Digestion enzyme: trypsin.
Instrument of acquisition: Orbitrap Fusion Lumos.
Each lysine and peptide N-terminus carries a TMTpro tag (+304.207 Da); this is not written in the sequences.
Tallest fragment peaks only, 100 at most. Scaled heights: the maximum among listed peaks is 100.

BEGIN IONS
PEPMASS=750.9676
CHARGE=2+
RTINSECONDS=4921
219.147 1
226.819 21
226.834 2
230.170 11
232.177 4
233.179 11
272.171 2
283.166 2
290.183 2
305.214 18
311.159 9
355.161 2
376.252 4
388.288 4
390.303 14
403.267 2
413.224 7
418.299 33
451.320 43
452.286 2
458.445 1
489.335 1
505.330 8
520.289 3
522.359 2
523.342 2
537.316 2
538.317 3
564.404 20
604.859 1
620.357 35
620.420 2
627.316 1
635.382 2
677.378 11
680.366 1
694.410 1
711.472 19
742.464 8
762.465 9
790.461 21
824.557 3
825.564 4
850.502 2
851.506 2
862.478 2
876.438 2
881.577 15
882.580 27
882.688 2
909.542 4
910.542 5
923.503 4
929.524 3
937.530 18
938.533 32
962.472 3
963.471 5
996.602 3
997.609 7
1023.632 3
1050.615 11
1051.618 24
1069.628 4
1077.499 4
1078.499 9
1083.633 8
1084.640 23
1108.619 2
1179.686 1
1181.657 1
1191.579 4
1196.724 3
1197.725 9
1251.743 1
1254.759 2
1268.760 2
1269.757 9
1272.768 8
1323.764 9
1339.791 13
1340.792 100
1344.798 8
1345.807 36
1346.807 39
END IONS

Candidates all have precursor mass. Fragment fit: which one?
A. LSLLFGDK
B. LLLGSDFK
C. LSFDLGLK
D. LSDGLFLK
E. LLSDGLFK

Answer: D, LSDGLFLK. The b and y ions that match come to 6 for A, 4 for B, 8 for C, 14 for D and 6 for E.

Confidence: 99%
Ion assignments: 305.21 (whole tag), 390.30 (a1), 418.30 (b1), 451.32 (y1), 505.33 (b2), 564.40 (y2), 620.36 (b3), 677.38 (b4), 711.47 (y3), 762.47 (a5), 790.46 (b5), 824.56 (y4), 881.58 (y5), 909.54 (a6), 910.54 (a6 isotope), 937.53 (b6), 996.60 (y6), 1050.62 (b7), 1083.63 (y7)